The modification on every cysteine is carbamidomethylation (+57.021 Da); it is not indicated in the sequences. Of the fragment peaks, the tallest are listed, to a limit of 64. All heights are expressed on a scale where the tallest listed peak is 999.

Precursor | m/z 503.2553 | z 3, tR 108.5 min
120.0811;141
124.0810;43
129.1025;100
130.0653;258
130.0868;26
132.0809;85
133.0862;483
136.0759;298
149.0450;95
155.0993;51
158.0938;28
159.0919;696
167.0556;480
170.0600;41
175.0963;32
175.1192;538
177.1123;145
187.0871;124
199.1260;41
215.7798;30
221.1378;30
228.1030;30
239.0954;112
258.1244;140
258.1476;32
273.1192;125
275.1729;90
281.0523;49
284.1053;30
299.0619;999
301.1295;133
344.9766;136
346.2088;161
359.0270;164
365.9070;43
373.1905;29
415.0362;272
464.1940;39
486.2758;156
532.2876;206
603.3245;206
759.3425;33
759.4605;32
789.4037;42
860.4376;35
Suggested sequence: WNYLAAWAWAQK
Match probability: 0.99
Modified residues: none
Elemental formula: C75H98N18O16
Monoisotopic mass: 1506.7408 Da
Matched intensity: 30%
Backbone bonds with an ion: 8 of 11
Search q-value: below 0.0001
Measured neutral mass: 1506.744 Da
Ions assigned: 275.1729 [y2 +QK], 346.2088 [y3 +A], 532.2876 [y4 +W], 603.3245 [y5 +A], 789.4037 [y6 +W], 860.4376 [y7 +A], 301.1295 [b2 +WN], 464.1940 [b3 +Y], 129.1025 [y1-18], 130.0868 [y1-17], 258.1476 [y2-17], 284.1053 [b2-17], 136.0759 [Imm-Y], 159.0919 [Imm-W]

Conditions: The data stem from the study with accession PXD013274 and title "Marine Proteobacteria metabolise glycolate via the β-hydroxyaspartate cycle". The sample was taken from Paracoccus denitrificans PD1222. Experimental condition: strain: PD1222; material: cells; time: mid-exponential phase; extract: SDS lysate, tryptic peptides (SP3). The digestion used trypsin. Tandem mass spectra were obtained on Q Exactive.